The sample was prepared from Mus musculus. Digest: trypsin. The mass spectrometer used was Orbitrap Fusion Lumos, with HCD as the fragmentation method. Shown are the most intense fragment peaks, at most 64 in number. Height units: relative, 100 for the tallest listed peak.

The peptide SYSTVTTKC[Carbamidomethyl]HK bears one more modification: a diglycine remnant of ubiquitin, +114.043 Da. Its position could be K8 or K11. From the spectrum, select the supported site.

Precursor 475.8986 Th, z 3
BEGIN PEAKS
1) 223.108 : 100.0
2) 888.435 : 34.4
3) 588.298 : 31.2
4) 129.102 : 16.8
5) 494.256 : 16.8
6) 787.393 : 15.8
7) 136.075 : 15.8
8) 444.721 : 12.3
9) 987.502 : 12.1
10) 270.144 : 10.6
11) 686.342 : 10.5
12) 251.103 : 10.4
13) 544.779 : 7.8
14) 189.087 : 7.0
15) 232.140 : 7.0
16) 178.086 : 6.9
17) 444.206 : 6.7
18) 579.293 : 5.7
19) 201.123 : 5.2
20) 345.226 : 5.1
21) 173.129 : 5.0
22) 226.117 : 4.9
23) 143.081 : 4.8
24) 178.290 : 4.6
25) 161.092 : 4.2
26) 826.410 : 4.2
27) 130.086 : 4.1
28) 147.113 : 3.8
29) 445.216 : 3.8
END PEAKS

The site turns out to be K8: SYSTVTTK[GG]C[Carbamidomethyl]HK. A modification at K8 accounts for y1 at 147.113 and y3 at 444.206, whereas one at K11 does not.

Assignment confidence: 0.99
Fragment annotation:
147.11 → y1
444.21 → y3
686.34 → y4
787.39 → y5
888.44 → y6
444.72 → y6²⁺
987.50 → y7
494.26 → y7²⁺
544.78 → y8²⁺
588.30 → y9²⁺
251.10 → b2
129.10 → y1-H2O
130.09 → y1-NH3
579.29 → y9-H2O²⁺
223.11 → a2
161.09 → internal ST-CO
173.13 → internal TV-CO
189.09 → internal ST
201.12 → internal TV
136.08 → immonium Y